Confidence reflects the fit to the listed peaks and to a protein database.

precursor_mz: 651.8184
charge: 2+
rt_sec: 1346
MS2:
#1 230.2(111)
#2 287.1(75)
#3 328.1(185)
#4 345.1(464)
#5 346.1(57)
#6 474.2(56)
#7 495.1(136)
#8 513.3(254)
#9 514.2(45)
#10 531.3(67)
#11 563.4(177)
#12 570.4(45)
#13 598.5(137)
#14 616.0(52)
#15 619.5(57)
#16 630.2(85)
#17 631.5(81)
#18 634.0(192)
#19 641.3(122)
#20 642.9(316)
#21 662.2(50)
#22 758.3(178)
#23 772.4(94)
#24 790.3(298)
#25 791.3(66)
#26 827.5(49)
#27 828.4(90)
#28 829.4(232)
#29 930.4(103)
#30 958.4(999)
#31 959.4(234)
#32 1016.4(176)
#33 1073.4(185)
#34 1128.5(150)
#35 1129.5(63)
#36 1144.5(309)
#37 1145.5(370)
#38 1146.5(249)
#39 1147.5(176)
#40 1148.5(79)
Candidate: [+229.1629]-GPEGAMGEP[+15.9949]GR - 70%; something unlisted - 30%
Neutral mass: 1301.622 Da
Explained peaks:
mz,ion
958.4,b8
345.1,y3
642.9,prec-H2O++
790.3,y8
513.3,b3
959.4,b8 13C
829.4,b7
328.1,y3-NH3
1016.4,y10
1128.5,b10
495.1,b3-H2O
641.3,b5
930.4,a8
772.4,b6
287.1,b1
531.3,y5
791.3,y8 13C
1129.5,b10 13C
474.2,y4
662.2,y6
570.4,b4

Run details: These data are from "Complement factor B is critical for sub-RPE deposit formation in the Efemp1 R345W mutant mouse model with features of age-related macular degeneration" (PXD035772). The analysed material came from Mus musculus. Protease for the digest: trypsin. Which instrument and fragmentation? Orbitrap Fusion Lumos and CID. The fragment scans are low resolution (about ±0.5 m/z).